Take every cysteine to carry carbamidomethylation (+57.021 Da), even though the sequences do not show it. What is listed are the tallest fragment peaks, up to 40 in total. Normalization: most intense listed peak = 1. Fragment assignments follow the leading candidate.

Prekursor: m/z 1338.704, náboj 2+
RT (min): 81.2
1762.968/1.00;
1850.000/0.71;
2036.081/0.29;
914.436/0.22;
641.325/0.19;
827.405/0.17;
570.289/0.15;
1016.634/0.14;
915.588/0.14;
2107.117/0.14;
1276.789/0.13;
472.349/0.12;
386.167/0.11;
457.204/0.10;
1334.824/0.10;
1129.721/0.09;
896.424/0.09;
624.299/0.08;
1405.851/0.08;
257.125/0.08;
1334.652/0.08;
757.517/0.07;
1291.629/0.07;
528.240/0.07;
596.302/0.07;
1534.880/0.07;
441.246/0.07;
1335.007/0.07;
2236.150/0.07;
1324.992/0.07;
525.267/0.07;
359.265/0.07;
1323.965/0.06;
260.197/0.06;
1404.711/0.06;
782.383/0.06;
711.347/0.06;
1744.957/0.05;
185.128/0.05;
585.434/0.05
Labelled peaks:
185.13  b2
257.13  AGQ internal
260.20  y2
359.27  y3
386.17  AGQE internal
441.25  b5
472.35  y4
570.29  b6
585.43  y5
624.30  b7-NH3
641.33  b7
757.52  y7
827.41  b8
896.42  b9-H2O
914.44  b9
915.59  y9
1016.63  y10
1129.72  y11
1276.79  y12
1534.88  y14
1744.96  y16-H2O
1762.97  y16
1850.00  y17
2036.08  y18
2107.12  y19
2236.15  y20
Sequences that fit:
- ALAGQEAWSPMEEFLTGTTAILVLK [99%]
Mods: none | Formula: C122H194N28O37S | Calculated monoisotopic mass: 2675.3880 Da

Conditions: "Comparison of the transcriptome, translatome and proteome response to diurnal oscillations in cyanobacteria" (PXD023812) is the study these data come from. Source organism: Synechocystis sp. PCC 6803 substr. GT-I. Recorded for this sample: strain: PCC 6803 substrain GT-I; material: cells; medium: BG-11; setting: turbidostat photobioreactor, artificial day-night light regime, 7% CO2. The digestion used trypsin. Instrument: Q Exactive HF; fragmentation: HCD.